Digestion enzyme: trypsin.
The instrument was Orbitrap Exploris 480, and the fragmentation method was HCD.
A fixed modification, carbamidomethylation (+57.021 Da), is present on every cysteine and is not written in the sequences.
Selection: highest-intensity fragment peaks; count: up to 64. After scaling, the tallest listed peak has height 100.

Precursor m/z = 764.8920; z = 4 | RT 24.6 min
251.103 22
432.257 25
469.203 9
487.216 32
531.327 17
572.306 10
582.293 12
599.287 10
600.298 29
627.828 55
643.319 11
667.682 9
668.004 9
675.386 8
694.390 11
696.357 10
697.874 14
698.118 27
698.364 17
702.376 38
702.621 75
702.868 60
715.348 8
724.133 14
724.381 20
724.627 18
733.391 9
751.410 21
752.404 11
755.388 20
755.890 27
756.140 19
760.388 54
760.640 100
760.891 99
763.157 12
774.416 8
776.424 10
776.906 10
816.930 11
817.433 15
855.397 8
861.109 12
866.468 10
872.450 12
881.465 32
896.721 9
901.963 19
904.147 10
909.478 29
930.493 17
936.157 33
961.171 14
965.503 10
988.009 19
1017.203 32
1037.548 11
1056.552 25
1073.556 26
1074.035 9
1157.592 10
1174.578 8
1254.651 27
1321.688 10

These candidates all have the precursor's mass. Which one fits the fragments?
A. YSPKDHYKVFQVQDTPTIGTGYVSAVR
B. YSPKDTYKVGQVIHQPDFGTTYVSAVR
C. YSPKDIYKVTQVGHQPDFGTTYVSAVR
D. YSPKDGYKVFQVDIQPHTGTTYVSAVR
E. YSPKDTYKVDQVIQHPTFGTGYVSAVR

Answer: E
The counts of b and y ions that match are 9 for A, 9 for B, 6 for C, 7 for D and 23 for E.

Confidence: confident, 99%
Annotation:
- 251.10: b2
- 432.26: y4
- 531.33: y5
- 599.29: b10 2+
- 627.83: y12 2+
- 667.68: b17 3+
- 694.39: y6
- 696.36: y13 2+
- 724.13: y26 4+
- 724.38: y26 4+ isotope
- 724.63: y26 4+ 2nd isotope
- 733.39: internal PKDTYK
- 751.41: y7
- 760.39: y14 2+
- 760.64: p-NH3 4+
- 760.89: b13-NH3 2+
- 816.93: y15 2+
- 817.43: y15 2+ isotope
- 855.40: b7
- 861.11: y23 3+
- 866.47: y16 2+
- 901.96: b15 2+
- 909.48: y9
- 930.49: y17 2+
- 936.16: y25 3+
- 988.01: y18 2+
- 1037.55: y19 2+
- 1056.55: y10
- 1157.59: y11
- 1254.65: y12